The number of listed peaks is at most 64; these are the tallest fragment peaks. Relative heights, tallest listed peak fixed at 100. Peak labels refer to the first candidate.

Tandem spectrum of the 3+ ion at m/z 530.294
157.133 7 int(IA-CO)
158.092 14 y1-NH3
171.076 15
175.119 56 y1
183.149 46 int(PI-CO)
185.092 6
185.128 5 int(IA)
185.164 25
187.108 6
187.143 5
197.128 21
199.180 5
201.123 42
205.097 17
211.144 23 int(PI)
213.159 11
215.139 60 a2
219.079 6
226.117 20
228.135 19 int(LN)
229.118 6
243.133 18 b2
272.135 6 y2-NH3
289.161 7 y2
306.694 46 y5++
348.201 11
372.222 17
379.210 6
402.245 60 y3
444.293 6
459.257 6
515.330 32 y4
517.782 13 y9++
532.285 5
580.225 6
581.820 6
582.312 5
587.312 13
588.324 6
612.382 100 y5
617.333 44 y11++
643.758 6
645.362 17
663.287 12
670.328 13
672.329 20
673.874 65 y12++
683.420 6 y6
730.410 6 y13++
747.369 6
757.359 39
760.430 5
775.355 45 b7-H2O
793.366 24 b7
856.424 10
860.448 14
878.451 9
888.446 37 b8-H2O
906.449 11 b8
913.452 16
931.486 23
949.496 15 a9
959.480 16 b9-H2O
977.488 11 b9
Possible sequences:
1. EIIAQSELAPILNR and a sodium ion in place of a proton (+21.982 Da), position not fixed by the fragments (confidence 0.90)
Protein match: Protein HflK (SPO1329, Q5LTT3)
Position in protein: 206-219
Organism: Ruegeria pomeroyi

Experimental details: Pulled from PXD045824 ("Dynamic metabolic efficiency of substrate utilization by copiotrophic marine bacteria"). Organisms in this study: Alteromonas macleodii and Ruegeria pomeroyi DSS-3. Experimental condition: strain: DSS-3; material: cells; medium: acetate. Protease: trypsin. The experiment used Orbitrap Fusion as its mass spectrometer.